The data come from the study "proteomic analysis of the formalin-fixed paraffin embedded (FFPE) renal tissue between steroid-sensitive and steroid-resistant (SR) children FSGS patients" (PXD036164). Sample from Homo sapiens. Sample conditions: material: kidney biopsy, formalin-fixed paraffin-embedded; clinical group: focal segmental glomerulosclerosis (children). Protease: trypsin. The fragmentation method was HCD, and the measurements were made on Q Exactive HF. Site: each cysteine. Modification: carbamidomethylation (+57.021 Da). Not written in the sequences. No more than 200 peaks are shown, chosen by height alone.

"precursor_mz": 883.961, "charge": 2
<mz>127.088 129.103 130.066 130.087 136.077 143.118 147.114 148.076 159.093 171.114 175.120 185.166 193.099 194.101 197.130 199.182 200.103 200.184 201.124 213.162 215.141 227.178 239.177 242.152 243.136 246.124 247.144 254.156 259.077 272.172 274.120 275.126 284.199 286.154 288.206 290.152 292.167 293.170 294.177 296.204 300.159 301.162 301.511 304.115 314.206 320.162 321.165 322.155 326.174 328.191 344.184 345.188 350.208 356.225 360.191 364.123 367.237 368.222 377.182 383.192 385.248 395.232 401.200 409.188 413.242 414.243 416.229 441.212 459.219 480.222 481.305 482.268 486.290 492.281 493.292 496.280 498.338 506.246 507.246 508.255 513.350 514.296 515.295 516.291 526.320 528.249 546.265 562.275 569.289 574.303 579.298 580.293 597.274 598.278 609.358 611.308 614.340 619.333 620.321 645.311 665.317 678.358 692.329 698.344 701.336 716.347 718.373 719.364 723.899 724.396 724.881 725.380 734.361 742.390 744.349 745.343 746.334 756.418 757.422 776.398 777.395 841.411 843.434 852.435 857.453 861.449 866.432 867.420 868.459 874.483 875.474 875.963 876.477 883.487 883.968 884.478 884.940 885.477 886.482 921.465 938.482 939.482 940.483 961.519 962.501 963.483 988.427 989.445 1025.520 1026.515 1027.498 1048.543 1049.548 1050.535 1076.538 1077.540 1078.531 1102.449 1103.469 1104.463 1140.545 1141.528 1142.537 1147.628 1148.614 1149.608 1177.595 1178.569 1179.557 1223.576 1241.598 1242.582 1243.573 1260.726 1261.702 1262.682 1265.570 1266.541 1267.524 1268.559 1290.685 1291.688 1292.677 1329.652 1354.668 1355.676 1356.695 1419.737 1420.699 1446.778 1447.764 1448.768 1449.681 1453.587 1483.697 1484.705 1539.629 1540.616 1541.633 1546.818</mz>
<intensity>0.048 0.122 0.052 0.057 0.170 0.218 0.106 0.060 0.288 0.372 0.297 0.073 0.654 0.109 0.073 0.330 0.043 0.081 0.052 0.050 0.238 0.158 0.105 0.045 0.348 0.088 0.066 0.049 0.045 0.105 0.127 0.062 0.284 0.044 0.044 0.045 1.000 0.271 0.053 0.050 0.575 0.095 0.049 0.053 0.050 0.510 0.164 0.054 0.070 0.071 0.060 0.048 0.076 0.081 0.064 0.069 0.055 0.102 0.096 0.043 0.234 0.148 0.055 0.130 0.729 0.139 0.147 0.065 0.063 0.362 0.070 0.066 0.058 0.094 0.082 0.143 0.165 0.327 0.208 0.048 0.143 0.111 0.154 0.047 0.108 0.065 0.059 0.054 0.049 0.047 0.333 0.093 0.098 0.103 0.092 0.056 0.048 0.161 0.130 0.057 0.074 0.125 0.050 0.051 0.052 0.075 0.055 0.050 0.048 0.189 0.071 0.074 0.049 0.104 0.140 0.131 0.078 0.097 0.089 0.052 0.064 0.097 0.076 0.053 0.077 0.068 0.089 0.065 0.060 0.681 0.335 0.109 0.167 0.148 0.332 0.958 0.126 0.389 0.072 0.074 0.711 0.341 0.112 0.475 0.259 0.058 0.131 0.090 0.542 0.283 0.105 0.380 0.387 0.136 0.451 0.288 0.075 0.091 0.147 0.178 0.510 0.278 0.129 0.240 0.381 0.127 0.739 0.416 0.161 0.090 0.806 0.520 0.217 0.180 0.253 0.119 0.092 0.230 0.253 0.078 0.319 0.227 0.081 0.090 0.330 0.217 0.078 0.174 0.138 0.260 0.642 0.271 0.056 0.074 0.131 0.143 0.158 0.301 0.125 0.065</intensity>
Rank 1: IGIELTDSPYVVASM(ox)R
Assignment confidence: 99%
Molecular formula: C77H127N19O26S
Share of listed intensity explained: 36%
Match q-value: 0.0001
Organism: Homo sapiens
Observed mass: 1765.907 Da
Peaks accounted for: imm Y 136.077, a2 143.118, b2 171.114, y1 175.120, b3 284.199, int. GIE 300.159, int. GIE isotope 301.162, int. TDS 304.115, y2 322.155, int. ELT-H2O 326.174, int. ELT 344.184, y3-CH4SO 345.188, int. PYV 360.191, a4 385.248, b4-H2O 395.232, y3 409.188, b4 413.242, b4 isotope 414.243, y4-CH4SO 416.229, y4 480.222, y5-CH4SO 515.295, b5 526.320, y5-NH3 562.275, y5 579.298, b6-H2O 609.358, y6 678.358, b7-H2O 724.396, b7 742.390, y7 841.411, y8-CH4SO 874.483, y8-NH3 921.465, y8 938.482, y8 isotope 939.482, y8 2nd isotope 940.483, y9-CH4SO 961.519, y9 1025.520, y9 isotope 1026.515, y10-CH4SO 1076.538, y10-CH4SO isotope 1077.540, y10 1140.545, y11-CH4SO 1177.595, y11-H2O 1223.576, y11 1241.598, y12 1354.668, y12 isotope 1355.676, y13 1483.697, y13 isotope 1484.705